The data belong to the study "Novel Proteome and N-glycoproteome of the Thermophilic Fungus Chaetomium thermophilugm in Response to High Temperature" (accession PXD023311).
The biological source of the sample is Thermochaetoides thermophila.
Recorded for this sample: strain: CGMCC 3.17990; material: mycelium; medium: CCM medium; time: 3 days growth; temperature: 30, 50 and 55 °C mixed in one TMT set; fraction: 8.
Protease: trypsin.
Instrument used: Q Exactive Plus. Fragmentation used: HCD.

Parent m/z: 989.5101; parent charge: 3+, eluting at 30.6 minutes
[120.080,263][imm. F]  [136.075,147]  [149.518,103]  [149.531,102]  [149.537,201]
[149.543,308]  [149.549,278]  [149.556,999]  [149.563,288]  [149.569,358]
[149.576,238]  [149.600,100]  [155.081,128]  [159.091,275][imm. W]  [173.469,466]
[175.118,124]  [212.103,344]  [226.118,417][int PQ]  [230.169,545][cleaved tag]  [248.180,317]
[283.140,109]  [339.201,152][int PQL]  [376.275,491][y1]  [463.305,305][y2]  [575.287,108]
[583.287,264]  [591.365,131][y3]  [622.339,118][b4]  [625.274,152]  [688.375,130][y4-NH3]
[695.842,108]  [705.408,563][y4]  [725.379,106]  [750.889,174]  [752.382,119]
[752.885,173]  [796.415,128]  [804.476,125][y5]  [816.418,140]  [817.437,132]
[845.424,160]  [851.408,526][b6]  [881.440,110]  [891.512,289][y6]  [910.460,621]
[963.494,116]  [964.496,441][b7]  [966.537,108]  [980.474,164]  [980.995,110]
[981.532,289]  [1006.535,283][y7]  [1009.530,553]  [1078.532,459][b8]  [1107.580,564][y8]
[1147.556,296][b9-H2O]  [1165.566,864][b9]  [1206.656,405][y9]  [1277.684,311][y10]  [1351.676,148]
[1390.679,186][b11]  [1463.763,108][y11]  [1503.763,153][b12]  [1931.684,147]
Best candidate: [TMT6plex]-SSFANDINSPQLWAVTDSVNQSK[TMT6plex], 0.99
Molecular formula: C124[13C]8H206N32[15N]2O43
Precursor error: -3.4 ppm
Protein match: GmrSD restriction endonucleases C-terminal domain-containing protein (CTHT_0072740, G0SFZ9)
Location: 133-155
Measured neutral mass: 2965.508 Da